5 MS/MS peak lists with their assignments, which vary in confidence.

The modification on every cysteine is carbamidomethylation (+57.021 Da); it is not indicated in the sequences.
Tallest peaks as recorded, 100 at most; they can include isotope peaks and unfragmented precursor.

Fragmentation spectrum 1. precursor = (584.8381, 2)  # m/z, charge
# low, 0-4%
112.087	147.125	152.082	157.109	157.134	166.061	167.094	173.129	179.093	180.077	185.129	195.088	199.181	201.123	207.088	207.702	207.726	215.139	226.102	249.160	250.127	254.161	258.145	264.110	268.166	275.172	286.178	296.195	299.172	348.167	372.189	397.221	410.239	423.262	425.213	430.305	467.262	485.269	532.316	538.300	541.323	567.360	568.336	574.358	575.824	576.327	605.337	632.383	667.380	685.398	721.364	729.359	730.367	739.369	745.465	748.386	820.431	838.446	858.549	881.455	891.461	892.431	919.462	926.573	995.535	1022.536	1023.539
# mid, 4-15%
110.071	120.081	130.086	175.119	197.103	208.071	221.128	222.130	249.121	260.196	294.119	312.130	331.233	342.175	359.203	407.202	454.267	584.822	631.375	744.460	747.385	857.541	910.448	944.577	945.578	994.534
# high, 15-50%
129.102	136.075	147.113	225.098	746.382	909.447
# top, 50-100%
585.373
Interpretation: no peptide assigned

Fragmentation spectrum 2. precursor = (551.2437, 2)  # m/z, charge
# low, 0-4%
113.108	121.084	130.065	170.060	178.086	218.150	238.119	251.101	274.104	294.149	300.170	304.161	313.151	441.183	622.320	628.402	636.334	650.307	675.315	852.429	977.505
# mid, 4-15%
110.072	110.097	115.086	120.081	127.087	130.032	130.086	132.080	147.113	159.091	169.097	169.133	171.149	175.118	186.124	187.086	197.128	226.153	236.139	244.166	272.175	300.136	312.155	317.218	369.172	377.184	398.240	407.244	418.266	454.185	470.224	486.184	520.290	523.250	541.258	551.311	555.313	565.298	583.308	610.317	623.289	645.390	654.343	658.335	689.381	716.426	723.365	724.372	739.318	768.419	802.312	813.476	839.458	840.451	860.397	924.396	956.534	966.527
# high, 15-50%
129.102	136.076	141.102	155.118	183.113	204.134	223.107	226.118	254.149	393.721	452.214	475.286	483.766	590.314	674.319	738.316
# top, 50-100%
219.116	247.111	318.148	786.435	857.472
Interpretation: no reliable match

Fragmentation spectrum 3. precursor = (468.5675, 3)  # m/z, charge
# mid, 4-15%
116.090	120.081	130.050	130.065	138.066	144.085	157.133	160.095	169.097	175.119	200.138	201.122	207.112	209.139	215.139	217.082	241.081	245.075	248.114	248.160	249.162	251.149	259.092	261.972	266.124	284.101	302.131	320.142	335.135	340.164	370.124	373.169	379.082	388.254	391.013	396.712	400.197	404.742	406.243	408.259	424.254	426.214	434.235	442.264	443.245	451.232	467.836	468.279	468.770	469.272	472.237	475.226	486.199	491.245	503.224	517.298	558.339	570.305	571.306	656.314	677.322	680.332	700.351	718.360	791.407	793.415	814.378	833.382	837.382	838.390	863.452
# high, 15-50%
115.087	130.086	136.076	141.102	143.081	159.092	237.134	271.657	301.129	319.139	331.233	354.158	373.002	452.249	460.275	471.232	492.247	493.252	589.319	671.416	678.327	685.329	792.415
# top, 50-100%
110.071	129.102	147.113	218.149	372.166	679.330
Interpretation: AYHVVDEEELAK via the M+1 peak
Confidence: very strong, 99%
Modified residues: none
Chemical formula: C62H95N15O22
Theoretical neutral mass: 1401.6776 Da
Explained intensity: 43%
Fragment matches: 110.071 imm H, 129.102 y_1-H2O+, 130.086 y_1-NH3+, 136.076 imm Y, 147.113 y_1+, 200.138 y_2-H2O+, 201.122 y_2-NH3+, 207.112 a_2+, 218.149 y_2+, 331.233 y_3+, 354.158 b_3-H2O+, 372.166 b_3+, 373.169 b_3+ isotope, 400.197 int(YHV), 442.264 y_4-H2O+, 443.245 y_4-NH3+, 451.232 int(HVVD), 460.275 y_4+, 471.232 b_4+, 472.237 b_4+ isotope, 570.305 b_5+, 571.306 y_5-H2O+, 589.319 y_5+, 685.329 b_6+, 700.351 y_6-H2O+, 718.360 y_6+, 814.378 b_7+, 833.382 y_7+

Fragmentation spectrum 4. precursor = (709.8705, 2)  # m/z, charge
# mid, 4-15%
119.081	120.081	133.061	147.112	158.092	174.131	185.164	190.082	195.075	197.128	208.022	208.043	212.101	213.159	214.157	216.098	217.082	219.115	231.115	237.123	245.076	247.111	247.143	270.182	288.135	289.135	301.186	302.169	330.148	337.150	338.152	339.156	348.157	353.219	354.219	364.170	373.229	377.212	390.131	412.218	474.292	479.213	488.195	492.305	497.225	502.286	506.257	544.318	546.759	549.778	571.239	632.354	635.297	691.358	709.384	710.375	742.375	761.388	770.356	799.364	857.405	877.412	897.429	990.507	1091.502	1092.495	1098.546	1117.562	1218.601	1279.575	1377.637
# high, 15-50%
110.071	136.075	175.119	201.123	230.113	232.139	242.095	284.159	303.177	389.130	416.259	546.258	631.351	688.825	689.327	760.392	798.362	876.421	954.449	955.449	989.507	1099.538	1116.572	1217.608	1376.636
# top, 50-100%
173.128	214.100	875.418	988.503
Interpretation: SLTQLDESQLAGR via the M+1 peak
Confidence: very strong, 99%
Modified residues: none
Chemical formula: C58H100N18O23
Theoretical neutral mass: 1416.7209 Da
Explained intensity: 48%
Fragment matches: 158.092 y_1-NH3+, 173.128 a_2+, 174.131 a_2+ isotope, 175.119 y_1+, 201.123 b_2+, 212.101 int(TQ-H2O), 216.098 int(SQ), 217.082 int(ES), 230.113 int(TQ), 231.115 int(TQ) isotope, 232.139 y_2+, 245.076 int(DE), 284.159 b_3-H2O+, 302.169 b_3+, 303.177 y_3+, 412.218 b_4-H2O+, 416.259 y_4+, 544.318 y_5+, 549.778 y_10-H2O++, 631.351 y_6+, 632.354 y_6+ isotope, 742.375 y_7-H2O+, 760.392 y_7+, 770.356 b_7-NH3+, 857.405 y_8-H2O+, 875.418 y_8+, 876.421 y_8+ isotope, 988.503 y_9+, 989.507 y_9+ isotope, 990.507 y_9+ 2nd isotope, 1099.538 y_10-NH3+, 1116.572 y_10+, 1217.608 y_11+

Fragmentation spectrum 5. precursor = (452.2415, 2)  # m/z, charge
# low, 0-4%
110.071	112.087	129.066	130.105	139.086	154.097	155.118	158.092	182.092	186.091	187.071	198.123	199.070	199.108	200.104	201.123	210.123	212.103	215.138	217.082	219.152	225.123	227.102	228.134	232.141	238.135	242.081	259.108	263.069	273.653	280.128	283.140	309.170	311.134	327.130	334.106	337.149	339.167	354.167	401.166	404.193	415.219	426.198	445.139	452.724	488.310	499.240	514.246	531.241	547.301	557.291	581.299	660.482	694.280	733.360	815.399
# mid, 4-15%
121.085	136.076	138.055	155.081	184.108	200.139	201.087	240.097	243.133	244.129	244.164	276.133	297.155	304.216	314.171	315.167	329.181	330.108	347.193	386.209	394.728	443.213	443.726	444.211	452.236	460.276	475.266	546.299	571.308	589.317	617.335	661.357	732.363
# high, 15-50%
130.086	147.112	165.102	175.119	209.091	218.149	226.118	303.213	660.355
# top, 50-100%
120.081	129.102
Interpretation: DKAEIEAK
Confidence: very strong, 99%
Modified residues: none
Chemical formula: C38H66N10O15
Theoretical neutral mass: 902.4709 Da
Explained intensity: 47%
Cleavage: one end was not made by the enzyme
Fragment matches: 129.102 y_1-H2O+, 130.086 y_1-NH3+, 130.105 y_1-H2O+ isotope, 147.112 y_1+, 200.139 y_2-H2O+, 201.123 y_2-NH3+, 218.149 y_2+, 219.152 y_2+ isotope, 226.118 b_2-H2O+, 227.102 b_2-NH3+, 244.129 b_2+, 297.155 b_3-H2O+, 314.171 int(AEI), 315.167 b_3+, 329.181 y_3-H2O+, 347.193 y_3+, 386.209 y_7-NH3++, 394.728 y_7++, 426.198 b_4-H2O+, 443.213 int(AEIE), 443.726 precursor-NH3++, 444.211 b_4+, 460.276 y_4+, 557.291 b_5+, 571.308 y_5-H2O+, 589.317 y_5+, 660.355 y_6+, 661.357 y_6+ isotope

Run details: The digestion used trypsin. The measurements used Q Exactive as the mass spectrometer and HCD for fragmentation.